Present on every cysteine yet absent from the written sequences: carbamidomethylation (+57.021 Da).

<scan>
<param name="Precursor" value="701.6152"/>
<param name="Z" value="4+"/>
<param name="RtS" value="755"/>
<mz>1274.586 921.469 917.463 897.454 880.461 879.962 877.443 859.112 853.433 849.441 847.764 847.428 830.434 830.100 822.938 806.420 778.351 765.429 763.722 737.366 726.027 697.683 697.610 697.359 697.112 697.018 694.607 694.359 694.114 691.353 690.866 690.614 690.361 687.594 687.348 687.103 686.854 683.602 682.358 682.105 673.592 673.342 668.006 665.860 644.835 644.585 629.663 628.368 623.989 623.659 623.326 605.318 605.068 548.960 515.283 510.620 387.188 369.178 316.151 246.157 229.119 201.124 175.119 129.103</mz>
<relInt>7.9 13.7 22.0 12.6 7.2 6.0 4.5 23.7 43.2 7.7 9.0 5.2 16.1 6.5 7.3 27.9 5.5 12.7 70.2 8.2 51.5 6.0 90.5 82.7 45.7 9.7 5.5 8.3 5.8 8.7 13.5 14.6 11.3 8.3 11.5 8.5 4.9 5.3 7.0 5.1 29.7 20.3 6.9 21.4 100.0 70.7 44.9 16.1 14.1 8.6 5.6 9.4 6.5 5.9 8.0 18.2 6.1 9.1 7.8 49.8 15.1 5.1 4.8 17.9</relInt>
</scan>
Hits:
1. LDSAKLSSDQNDKAASAAREELKEAR (confidence 0.99)
Modified residues: none; Elemental formula: C114H195N37O45; Precursor neutral mass: 2802.432 Da
Marked peaks: {"644.835": "y24⁴⁺ iso1", "697.610": "prec-NH3⁴⁺ iso1", "697.359": "prec-NH3⁴⁺", "644.585": "y24⁴⁺", "763.722": "y21³⁺", "726.027": "y20³⁺", "246.157": "y2", "697.112": "prec-H2O⁴⁺", "629.663": "y17³⁺", "853.433": "b24³⁺", "673.592": "y25⁴⁺ iso1", "806.420": "y22³⁺", "859.112": "y24³⁺", "917.463": "b9", "665.860": "y12²⁺", "673.342": "y25⁴⁺", "510.620": "y14³⁺", "628.368": "b6", "830.434": "y23³⁺ iso1", "229.119": "b2", "765.429": "y14²⁺", "897.454": "y25³⁺", "697.018": "y19³⁺", "369.178": "b4-H2O", "737.366": "b14²⁺", "515.283": "b5", "1274.586": "b12", "316.151": "b3", "822.938": "y15²⁺", "880.461": "y16²⁺ iso1", "668.006": "y18³⁺", "830.100": "y23³⁺", "387.188": "b4", "879.962": "y16²⁺", "548.960": "y15³⁺", "201.124": "a2", "175.119": "y1"}

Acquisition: Origin (species): Homo sapiens. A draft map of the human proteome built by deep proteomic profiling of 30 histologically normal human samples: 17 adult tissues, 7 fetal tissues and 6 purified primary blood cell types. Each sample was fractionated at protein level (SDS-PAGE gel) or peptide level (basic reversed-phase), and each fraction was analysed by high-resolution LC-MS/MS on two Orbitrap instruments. Sample conditions: clinical group: histologically normal; time: fetal; material: ovary; extract: basic reversed-phase peptide fractionation; method: basic reversed-phase fractionation, LTQ Orbitrap Velos; fraction: 21. The digestion used trypsin. Fragmentation used: HCD.